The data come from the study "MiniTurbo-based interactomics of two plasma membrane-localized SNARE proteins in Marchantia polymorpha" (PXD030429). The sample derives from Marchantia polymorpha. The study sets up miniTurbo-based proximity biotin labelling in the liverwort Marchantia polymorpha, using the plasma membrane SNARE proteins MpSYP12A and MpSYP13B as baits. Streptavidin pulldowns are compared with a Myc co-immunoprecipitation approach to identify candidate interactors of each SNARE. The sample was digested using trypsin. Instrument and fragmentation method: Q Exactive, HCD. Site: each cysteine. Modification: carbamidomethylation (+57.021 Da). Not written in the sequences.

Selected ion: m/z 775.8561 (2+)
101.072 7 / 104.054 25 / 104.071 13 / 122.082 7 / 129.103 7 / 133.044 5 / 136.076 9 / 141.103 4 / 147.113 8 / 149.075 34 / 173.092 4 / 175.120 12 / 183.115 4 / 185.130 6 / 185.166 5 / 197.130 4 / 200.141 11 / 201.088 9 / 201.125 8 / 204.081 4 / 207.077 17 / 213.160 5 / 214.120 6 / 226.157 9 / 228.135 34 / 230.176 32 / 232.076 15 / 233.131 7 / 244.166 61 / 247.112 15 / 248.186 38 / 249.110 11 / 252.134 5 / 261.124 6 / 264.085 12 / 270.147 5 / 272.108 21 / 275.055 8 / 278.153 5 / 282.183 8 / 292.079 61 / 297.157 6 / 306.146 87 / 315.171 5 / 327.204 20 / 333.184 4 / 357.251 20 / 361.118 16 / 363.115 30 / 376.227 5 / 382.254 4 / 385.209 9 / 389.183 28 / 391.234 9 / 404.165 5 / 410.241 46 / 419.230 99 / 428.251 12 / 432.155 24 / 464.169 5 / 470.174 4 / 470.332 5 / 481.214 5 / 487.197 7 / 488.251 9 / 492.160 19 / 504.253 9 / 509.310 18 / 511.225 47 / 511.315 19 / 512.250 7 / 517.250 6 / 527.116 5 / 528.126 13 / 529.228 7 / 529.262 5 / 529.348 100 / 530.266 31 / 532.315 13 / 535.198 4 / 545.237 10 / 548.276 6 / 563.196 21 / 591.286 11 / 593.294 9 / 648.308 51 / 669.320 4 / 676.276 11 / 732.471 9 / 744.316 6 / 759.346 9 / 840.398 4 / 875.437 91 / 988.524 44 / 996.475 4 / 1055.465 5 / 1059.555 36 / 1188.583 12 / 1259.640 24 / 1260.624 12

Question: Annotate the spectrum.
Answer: 101.07 [immonium Q] | 104.05 [immonium M] | 133.04 [immonium C(cam)] | 175.12 [y1] | 264.09 [a2] | 292.08 [b2] | 333.18 [y3] | 361.12 [internal-CAE] | 363.12 [b3] | 385.21 [internal-AEAI] | 432.16 [internal-CAEA] | 492.16 [b4] | 504.25 [y5] | 535.20 [a5] | 563.20 [b5] | 591.29 [y6] | 648.31 [y7] | 676.28 [b6] | 759.35 [y8-NH3] | 875.44 [y9] | 988.52 [y10] | 1059.56 [y11] | 1259.64 [y13]

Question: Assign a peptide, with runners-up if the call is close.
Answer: MCAEAIVQGSGNGTR (firm)

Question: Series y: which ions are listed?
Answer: y1, y3, y5, y6, y7, y9, y10, y11 and y13.